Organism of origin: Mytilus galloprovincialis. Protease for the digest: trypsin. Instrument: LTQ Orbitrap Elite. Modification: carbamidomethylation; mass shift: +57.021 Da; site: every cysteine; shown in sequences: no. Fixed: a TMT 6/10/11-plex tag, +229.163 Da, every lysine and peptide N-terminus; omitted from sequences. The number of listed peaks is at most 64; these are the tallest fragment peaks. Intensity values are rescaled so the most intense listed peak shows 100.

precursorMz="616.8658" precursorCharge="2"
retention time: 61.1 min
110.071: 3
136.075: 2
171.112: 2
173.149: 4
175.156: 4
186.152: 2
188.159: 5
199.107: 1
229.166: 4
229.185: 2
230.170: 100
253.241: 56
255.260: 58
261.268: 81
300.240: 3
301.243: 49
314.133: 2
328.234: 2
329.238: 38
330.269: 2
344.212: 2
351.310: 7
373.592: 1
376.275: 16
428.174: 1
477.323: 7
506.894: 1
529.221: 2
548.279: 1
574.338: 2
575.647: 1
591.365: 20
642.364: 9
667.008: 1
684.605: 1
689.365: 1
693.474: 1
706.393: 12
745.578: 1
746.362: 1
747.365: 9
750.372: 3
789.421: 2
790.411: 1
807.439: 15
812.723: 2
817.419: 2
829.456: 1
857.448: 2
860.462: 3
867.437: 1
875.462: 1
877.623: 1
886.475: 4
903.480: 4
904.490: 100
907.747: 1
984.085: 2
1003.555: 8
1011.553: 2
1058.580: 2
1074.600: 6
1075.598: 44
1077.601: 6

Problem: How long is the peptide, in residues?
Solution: Number of residues: 7.

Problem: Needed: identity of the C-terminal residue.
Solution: That is lysine (K).

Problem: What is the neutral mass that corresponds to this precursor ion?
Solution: 1231.717 Da = 2 × (m/z − 1.00728).

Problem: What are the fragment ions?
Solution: 230.17 -> cleaved tag | 301.24 -> a1 | 314.13 -> int PTD | 329.24 -> b1 | 376.28 -> y1 | 428.17 -> int PTDN | 477.32 -> y2 | 529.22 -> int PTDNT | 574.34 -> y3-NH3 | 591.37 -> y3 | 642.36 -> b4 | 689.37 -> y4-NH3 | 706.39 -> y4 | 789.42 -> y5-H2O | 790.41 -> y5-NH3 | 807.44 -> y5 | 829.46 -> a6 | 857.45 -> b6 | 886.48 -> y6-H2O | 904.49 -> y6

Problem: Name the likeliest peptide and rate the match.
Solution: VPTDNTK [0.99]

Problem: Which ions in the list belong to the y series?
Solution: y1, y2, y3, y4, y5 and y6.

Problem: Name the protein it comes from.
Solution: receptor protein-tyrosine kinase (MGAL_10B044422, A0A8B6DH21), residues 172 to 178.